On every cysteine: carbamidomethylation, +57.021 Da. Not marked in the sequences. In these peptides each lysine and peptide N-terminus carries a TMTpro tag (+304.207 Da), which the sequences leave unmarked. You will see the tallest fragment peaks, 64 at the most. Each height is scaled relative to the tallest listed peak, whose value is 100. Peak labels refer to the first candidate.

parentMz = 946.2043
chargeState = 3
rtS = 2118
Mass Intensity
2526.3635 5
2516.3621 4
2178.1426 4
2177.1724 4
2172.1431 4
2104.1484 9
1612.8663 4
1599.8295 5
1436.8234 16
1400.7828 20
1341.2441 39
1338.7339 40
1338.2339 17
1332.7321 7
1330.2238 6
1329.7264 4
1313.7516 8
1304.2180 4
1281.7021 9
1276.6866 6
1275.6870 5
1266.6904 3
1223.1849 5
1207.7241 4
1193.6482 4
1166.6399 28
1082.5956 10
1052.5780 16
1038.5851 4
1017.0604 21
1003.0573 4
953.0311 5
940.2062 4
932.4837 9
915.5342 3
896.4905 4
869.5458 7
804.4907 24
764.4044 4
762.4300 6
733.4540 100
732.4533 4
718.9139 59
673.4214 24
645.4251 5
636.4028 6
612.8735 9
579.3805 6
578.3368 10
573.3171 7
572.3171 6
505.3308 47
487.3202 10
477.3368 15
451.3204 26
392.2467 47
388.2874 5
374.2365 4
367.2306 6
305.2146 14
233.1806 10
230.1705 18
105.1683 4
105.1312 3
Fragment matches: {"cleaved tag": 305.21, "y4(2+)": 367.23, "b1": 392.25, "y1": 451.32, "a2": 477.34, "b2-18": 487.32, "b2": 505.33, "y2": 579.38, "b9(2+)": 612.87, "y3": 636.40, "a4": 645.43, "b4": 673.42, "b11(2+)": 718.91, "y4": 733.45, "b12(2+)": 762.43, "y5": 804.49, "b6": 869.55, "b16(2+)": 896.49, "prec-18(3+)": 940.21, "b17(2+)": 953.03, "b18(2+)": 1017.06, "b19(2+)": 1052.58, "y19(2+)": 1082.60, "y21(2+)": 1166.64, "b22(2+)": 1193.65, "b9-17": 1207.72, "y22(2+)": 1223.18, "y11": 1313.75, "y12": 1400.78, "b11": 1436.82, "y14": 1612.87, "b19": 2104.15}
Matches: {"SLPAPVAQRPDSPGGGLQAPGQK": "almost certain, 99%"}
Modified residues: only the fixed ones
Calculated monoisotopic mass: 2835.5852 Da
Error: +2.1 ppm
Share of listed intensity explained: 69%
Cleavages seen: 14 of 22
From protein: Intracellular hyaluronan-binding protein 4 (HABP4, Q5JVS0)
Residues: 97-119
Species: Homo sapiens
Measured neutral mass: 2835.591 Da

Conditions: Material from Homo sapiens was analysed. Recorded for this sample: material: cells; health: childhood B cell precursor acute lymphoblastic leukemia; extract: soluble protein after heat treatment; fraction: 57. Protein cleavage by trypsin. Acquisition: HCD on Q Exactive HF.